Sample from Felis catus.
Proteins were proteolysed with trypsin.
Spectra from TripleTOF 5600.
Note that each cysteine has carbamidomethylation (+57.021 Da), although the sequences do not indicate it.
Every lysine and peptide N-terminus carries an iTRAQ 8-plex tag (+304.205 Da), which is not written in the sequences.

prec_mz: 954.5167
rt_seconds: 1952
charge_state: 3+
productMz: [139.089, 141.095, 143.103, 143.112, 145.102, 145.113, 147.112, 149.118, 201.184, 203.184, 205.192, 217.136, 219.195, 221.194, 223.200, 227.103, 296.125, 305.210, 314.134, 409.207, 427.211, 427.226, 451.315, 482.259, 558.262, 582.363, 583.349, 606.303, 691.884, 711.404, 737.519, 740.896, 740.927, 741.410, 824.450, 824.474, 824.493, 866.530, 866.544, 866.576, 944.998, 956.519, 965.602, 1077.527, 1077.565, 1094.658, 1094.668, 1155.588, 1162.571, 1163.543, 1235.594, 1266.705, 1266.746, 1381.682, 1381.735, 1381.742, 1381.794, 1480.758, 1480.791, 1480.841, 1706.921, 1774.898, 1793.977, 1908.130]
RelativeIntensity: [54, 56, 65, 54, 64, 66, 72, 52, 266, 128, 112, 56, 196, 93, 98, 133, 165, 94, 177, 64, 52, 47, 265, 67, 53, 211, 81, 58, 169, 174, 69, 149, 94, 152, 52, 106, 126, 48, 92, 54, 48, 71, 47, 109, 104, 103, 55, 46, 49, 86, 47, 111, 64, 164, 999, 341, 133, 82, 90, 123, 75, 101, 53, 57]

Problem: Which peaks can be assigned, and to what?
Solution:
* 296.125 = internal-PES-H2O
* 305.210 = tag ion
* 314.134 = internal-PES
* 451.315 = y(1)
* 558.262 = internal-PESIM
* 582.363 = y(2)
* 711.404 = y(3)
* 737.519 = b(1)
* 740.896 = b(8)++
* 824.493 = y(4)
* 866.544 = b(2)
* 944.998 = b(12)-H2O++
* 1094.668 = b(4)
* 1266.705 = b(6)
* 1381.735 = y(9)
* 1381.742 = b(7)
* 1480.791 = b(8)
* 1706.921 = b(10)

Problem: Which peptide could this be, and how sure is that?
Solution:
#1 KEVEGDDVPESIMLEMK (confidence 99%)